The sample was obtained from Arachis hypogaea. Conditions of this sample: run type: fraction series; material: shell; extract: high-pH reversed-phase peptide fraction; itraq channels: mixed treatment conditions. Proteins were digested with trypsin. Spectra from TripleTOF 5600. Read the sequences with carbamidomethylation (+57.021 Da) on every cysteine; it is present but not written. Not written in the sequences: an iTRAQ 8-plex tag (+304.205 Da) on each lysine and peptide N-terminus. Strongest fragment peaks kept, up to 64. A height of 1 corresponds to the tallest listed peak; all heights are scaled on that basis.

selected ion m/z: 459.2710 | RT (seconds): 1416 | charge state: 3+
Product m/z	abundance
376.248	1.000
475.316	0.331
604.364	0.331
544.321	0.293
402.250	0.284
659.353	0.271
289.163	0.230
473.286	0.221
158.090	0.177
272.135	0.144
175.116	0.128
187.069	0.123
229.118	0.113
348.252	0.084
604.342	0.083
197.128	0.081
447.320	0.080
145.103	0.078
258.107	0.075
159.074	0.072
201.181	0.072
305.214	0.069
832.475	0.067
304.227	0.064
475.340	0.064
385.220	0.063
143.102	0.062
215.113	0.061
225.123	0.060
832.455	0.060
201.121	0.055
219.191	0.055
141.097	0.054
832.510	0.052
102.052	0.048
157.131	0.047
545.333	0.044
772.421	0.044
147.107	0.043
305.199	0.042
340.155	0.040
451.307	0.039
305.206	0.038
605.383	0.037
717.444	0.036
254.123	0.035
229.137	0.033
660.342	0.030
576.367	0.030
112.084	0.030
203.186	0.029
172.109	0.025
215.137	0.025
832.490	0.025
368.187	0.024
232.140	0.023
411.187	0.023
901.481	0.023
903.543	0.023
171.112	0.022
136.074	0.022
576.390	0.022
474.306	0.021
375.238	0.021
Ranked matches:
1. AVELDAALGGR	very strong
Modifications: only the fixed ones | Molecular formula: C52[13C]7H102N17[15N]O19 | Precursor mass error: +10.0 ppm | Intensity explained: 70% | Cleavages seen: 10 of 10
Peak assignments:
376.248: b1
475.316: b2
604.364: b3
544.321: y6
402.250: y4
659.353: y7
289.163: y3
473.286: y5
158.090: y1-NH3
272.135: y3-NH3
175.116: y1
229.118: internal VE
348.252: a1
447.320: a2
258.107: internal DAA
305.214: intact tag
832.475: b5
385.220: y4-NH3
215.113: y2-NH3
772.421: y8
717.444: b4
576.367: a3
232.140: y2
901.481: y9
171.112: internal LG